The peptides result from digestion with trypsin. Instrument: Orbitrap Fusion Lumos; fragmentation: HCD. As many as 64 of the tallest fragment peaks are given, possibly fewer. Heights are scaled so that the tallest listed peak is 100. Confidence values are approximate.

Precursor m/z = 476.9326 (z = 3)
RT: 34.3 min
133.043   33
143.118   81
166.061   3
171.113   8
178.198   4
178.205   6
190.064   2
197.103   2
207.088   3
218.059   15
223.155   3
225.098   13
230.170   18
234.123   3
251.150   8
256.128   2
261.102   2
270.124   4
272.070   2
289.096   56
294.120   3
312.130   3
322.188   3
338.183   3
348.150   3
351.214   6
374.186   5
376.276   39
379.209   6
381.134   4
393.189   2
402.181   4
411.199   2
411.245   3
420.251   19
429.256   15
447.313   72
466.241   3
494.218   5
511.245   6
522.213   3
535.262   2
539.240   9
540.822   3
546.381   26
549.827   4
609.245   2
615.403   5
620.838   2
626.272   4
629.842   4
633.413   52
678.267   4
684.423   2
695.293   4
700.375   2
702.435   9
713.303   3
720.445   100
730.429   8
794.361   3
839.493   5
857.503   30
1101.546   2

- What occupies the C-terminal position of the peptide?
  Lysine, symbol K.

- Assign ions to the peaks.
  376.276 y1 +K(tmt), 447.313 y2 +A, 546.381 y3 +V, 633.413 y4 +S, 720.445 y5 +S, 857.503 y6 +H, 429.256 y6++, 549.827 y9++ +GAI, 629.842 y10++ +C(cam), 171.113 b2 +GL, 615.403 y4-H2O, 702.435 y5-H2O, 839.493 y6-H2O, 420.251 y6-H2O++, 540.822 y9-H2O++, 620.838 y10-H2O++, 143.118 a2, 190.064 internal-C(cam)G-CO, 197.103 internal-HS-CO, 207.088 internal-HS-H2O, 218.059 internal-C(cam)G, 223.155 internal-IH-CO, 225.098 internal-HS, 251.150 internal-IH, 289.096 internal-C(cam)GA, 294.120 internal-HSS-H2O, 312.130 internal-HSS, 322.188 internal-AIH, 338.183 internal-IHS, 379.209 internal-GAIH, 402.181 internal-LC(cam)GA, 411.199 internal-HSSV, 133.043 imm(C(cam)), 230.170 intact tag

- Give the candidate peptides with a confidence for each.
  GLC(cam)GAIHSSVAK(tmt)
Certainty: 99%